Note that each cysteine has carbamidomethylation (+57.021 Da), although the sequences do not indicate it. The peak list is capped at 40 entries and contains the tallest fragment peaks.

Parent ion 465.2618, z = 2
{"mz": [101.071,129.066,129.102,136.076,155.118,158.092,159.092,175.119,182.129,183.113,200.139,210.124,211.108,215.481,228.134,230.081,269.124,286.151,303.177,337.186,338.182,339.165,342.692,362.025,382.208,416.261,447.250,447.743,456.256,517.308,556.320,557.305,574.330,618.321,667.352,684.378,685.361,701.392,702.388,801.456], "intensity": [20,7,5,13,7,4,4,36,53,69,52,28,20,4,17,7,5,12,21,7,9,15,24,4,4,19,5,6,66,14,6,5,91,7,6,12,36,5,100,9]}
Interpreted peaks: 175.119: y1 +R, 303.177: y2 +Q, 416.261: y3 +L, 517.308: y4 +T, 574.330: y5 +G, 702.388: y6 +Q, 801.456: y7 +V, 228.134: b2 +QV, 158.092: y1-NH3, 286.151: y2-NH3, 556.320: y5-H2O, 557.305: y5-NH3, 684.378: y6-H2O, 685.361: y6-NH3, 342.692: y6-H2O 2+, 210.124: b2-H2O, 211.108: b2-NH3, 338.182: b3-H2O, 339.165: b3-NH3, 101.071: a1, 200.139: a2, 456.256: p-H2O 2+
Proposed peptide: QVQGTLQR (99%)
Chemical formula: C38H68N14O13; Calculated mass: 928.5090 Da; Intensity explained: 74%; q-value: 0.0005

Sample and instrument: Proteolysis: trypsin. Instrument: Q Exactive HF.